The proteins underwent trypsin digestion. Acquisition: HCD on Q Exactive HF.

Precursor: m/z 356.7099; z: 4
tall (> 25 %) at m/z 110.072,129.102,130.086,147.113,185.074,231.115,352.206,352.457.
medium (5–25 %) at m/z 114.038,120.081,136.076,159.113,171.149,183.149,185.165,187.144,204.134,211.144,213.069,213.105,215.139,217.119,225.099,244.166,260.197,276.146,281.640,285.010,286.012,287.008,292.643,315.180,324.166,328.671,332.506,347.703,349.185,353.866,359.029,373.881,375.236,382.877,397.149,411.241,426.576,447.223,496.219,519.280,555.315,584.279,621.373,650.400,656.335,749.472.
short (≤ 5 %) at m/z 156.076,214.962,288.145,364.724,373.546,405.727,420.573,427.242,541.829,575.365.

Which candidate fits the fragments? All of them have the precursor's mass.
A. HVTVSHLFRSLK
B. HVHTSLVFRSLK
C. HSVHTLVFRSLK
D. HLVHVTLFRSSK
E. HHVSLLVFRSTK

C, sequence HSVHTLVFRSLK.

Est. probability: 99%
Annotation: Imm-H at 110.07; y1-H2O at 129.10; y1 at 147.11; y1-NH3 at 130.09; parent-H2O^4 at 352.21; b4^2 at 231.12; parent-NH3^4 at 352.46; Imm-F at 120.08; y2 at 260.20; internal TL-CO at 187.14; y5 at 650.40; y6 at 749.47; b2 at 225.10; b5^2 at 281.64; b3 at 324.17; y6^2 at 375.24; internal TL at 215.14; b11^3 at 426.58; y9-H2O^2 at 541.83